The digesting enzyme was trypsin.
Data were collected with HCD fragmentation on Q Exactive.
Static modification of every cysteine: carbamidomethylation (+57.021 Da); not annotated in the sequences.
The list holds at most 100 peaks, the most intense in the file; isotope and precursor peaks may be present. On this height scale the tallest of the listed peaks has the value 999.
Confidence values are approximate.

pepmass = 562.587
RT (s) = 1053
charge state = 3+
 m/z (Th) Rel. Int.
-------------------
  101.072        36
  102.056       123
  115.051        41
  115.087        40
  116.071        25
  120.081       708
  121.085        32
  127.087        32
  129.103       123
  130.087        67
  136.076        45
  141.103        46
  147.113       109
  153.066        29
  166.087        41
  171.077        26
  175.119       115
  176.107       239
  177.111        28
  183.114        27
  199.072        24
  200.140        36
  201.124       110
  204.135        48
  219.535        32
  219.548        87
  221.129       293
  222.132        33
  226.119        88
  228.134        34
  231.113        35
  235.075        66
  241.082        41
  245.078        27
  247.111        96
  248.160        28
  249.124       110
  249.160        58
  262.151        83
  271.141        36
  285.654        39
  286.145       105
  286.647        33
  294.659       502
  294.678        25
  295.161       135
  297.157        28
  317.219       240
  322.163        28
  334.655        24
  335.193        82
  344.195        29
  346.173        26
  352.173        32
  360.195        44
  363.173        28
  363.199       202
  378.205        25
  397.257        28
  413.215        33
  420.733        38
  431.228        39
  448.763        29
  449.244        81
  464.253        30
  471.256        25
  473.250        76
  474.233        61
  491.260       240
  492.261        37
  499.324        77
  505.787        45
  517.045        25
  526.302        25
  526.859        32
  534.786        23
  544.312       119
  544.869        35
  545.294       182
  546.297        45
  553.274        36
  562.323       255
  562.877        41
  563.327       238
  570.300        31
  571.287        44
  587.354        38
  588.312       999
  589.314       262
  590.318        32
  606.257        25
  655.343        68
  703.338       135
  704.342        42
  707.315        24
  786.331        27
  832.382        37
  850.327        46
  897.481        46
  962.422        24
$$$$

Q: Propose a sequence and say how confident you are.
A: NFTKSM[+15.9949]EEDPQTSR 99%

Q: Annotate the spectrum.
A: 588.312 y(5) | 120.081 immonium F | 294.659 y(5)²⁺ | 221.129 internal FT-CO | 589.314 y(5) M+1 | 491.260 b(4) | 363.199 y(3) | 703.338 y(6) | 295.161 y(5)²⁺ M+1 | 102.056 immonium E | 175.119 y(1) | 249.124 internal FT | 286.145 y(5)-NH3²⁺ | 226.119 internal PQ | 262.151 y(2) | 473.250 b(4)-H2O | 235.075 internal SM[+15.9949] | 474.233 b(4)-NH3 | 571.287 y(5)-NH3 | 704.342 y(6) M+1 | 285.654 y(5)-H2O²⁺ | 832.382 y(7) | 492.261 b(4) M+1 | 101.072 immonium Q | 231.113 internal FT-H2O | 286.647 y(5)-NH3²⁺ M+1 | 222.132 internal FT-CO M+1 | 590.318 y(5) M+2 | 352.173 y(6)²⁺ | 121.085 immonium F M+1 | 570.300 y(5)-H2O | 464.253 internal FTKS | 363.173 internal KSM[+15.9949] | 245.078 internal ED | 346.173 y(3)-NH3 | 707.315 b(6)-H2O

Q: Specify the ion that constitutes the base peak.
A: The peak at m/z 588.312 belongs to y(5), i.e. the last 5 residues (PQTSR), charge 1+.

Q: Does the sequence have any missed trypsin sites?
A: Cleavage was missed after K4, for a total of 1.

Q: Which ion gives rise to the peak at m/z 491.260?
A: The signal at m/z 491.260 is annotated b(4): the first 4 residues (NFTK), charge 1+.

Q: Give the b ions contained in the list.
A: b4.